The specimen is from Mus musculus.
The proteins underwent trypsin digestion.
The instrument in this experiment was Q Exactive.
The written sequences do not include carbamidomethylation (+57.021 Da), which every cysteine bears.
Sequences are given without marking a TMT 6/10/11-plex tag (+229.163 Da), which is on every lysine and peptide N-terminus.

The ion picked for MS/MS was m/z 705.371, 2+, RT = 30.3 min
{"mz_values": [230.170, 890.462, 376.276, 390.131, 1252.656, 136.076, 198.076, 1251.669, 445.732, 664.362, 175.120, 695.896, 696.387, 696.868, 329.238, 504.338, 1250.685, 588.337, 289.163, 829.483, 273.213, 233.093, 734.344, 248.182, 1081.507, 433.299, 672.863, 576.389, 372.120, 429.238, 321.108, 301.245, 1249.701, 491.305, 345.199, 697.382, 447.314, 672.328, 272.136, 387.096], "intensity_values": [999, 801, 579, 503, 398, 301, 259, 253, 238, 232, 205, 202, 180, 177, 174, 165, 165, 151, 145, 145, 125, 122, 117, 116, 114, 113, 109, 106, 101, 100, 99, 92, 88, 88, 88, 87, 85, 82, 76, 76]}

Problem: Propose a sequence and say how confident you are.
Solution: VMQLQYENR (near certain)

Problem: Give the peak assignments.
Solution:
imm Y: 136.076
y1: 175.120
intact tag: 230.170
y2-17: 272.136
y2: 289.163
a1: 301.245
b1: 329.238
b3: 588.337
prec-17^2+: 696.868
b5: 829.483
y8: 1081.507

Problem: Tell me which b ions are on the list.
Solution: b1, b3 and b5.

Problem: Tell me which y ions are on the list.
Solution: y1, y2 and y8.

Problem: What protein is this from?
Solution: Microtubule cross-linking factor 3 (Mtcl3, Q6NZL0), residues 717 to 725.

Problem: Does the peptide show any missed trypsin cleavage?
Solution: None present.